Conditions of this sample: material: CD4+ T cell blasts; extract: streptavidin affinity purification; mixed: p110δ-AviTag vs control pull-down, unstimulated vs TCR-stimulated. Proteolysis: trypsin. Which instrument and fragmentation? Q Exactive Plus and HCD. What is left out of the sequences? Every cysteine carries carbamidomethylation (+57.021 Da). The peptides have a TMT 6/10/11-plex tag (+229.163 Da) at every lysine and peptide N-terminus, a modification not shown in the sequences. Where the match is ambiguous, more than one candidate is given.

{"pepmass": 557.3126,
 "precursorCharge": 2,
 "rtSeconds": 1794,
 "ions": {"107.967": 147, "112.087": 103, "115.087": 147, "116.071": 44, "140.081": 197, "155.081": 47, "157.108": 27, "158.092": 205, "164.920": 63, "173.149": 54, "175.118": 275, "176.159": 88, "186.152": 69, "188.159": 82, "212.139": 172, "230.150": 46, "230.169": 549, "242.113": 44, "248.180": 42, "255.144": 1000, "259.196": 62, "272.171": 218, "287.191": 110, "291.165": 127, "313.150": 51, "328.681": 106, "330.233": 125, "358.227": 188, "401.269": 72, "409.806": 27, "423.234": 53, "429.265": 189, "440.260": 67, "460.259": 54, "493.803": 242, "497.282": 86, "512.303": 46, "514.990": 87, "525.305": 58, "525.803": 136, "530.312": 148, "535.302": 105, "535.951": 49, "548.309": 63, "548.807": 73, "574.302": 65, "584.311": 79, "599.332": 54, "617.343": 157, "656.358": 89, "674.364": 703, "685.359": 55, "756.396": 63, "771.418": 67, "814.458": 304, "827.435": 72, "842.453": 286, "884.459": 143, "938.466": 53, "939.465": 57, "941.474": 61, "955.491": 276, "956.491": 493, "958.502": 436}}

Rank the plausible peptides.
GAATSGPAPR
Reliability: 99%

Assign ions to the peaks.
255.144,y2-NH3
674.364,b6
230.169,cleaved tag
814.458,a8
842.453,b8
175.118,y1
272.171,y2
158.092,y1-NH3
429.265,b3
358.227,b2
617.343,b5
530.312,b4
330.233,a2
287.191,b1
112.087,Imm-R-NH3
656.358,b6-H2O
497.282,y5
584.311,y6
548.807,prec-H2O++ 13C
827.435,y9
401.269,a3
440.260,y4
771.418,b7
548.309,prec-H2O++
756.396,y8
259.196,a1
685.359,y7
599.332,b5-H2O
423.234,y4-NH3
313.150,SGPA internal
155.081,GP internal
512.303,b4-H2O
242.113,SGP internal
157.108,y1-H2O

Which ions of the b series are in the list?
b1, b2, b3, b4, b5, b6, b7 and b8.

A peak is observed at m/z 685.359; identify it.
That peak, m/z 685.359, is y7: the last 7 residues (TSGPAPR), charge 1+.

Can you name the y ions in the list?
y1, y2, y4, y5, y6, y7, y8 and y9.

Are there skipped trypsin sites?
Missed sites: 0.